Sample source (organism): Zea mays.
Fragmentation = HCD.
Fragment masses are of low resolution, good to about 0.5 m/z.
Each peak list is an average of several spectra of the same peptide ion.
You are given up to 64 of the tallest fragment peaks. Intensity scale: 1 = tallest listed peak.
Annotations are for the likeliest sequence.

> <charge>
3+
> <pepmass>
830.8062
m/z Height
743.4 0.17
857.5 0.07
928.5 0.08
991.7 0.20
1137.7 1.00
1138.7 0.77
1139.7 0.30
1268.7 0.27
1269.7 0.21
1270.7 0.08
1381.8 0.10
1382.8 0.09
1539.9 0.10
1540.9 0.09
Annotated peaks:
743.4 → y6
1137.7 → y10
1268.7 → y11
1381.8 → y12
1539.9 → y14
991.7 → y18^2
1269.7 → y11+i
1382.8 → y12+i
1540.9 → y14+i
Assignment: TIFFLTDLGTLMPLAIELTRPK [0.90]
PTMs: none
Molecular formula: C117H192N26O31S
Monoisotopic mass: 2489.3968 Da
Explained intensity: 63%
Bonds covered: 6 of 21